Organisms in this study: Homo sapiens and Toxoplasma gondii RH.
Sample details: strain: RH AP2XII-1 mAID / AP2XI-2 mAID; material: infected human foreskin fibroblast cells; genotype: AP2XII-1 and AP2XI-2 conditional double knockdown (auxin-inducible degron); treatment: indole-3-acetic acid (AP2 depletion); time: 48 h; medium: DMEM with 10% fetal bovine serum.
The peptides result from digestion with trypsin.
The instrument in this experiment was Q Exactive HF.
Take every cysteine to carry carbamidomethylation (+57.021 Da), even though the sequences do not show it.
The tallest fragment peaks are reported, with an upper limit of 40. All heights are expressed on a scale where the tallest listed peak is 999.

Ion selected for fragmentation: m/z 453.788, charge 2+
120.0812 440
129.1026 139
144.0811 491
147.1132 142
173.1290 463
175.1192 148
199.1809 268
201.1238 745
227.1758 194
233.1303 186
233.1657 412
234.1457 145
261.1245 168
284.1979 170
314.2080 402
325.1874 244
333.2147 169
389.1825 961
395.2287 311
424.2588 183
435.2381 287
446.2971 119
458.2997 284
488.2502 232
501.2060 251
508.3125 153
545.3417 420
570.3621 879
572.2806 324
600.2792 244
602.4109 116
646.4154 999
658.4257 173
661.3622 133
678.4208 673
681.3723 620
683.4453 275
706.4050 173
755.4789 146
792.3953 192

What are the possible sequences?
FISLLVSK
Estimated confidence: 98%
Next best: none found

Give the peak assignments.
- y6+, 646.4154
- imm F, 120.0812
- a2+, 233.1657
- y3+, 333.2147
- y2+, 234.1457
- y1+, 147.1132
- y1-H2O+, 129.1026
- y4+, 446.2971

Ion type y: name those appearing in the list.
y1, y2, y3, y4 and y6.